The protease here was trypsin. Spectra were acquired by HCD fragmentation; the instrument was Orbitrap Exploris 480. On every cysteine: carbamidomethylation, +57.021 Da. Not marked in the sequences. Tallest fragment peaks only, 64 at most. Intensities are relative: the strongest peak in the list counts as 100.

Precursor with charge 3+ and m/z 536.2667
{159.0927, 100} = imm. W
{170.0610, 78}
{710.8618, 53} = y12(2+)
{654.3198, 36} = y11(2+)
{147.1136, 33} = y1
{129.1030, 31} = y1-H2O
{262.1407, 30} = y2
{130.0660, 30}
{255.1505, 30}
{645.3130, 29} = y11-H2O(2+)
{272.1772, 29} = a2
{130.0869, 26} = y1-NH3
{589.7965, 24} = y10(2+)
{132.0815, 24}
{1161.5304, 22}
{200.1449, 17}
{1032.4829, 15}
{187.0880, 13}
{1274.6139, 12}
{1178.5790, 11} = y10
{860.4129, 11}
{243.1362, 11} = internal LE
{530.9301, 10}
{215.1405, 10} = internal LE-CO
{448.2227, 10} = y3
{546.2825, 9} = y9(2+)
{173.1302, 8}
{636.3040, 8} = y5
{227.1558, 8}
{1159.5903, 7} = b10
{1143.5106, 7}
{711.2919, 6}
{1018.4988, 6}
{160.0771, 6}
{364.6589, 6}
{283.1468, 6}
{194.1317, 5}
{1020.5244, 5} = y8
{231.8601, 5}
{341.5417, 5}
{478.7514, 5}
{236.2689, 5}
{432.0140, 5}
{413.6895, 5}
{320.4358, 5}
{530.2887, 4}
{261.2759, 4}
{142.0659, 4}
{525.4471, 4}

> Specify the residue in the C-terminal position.
Lysine (K)

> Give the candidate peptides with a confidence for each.
WLESALRDTSWDK, 0.99

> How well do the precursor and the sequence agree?
Calculated m/z: 536.2669; error: -0.3 ppm.

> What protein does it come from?
HECT-type E3 ubiquitin transferase (LOC113492745, A0A7E5VD20), residues 308 to 320.

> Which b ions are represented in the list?
b10.

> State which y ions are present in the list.
y1, y2, y3, y5, y8, y9, y10, y11 and y12.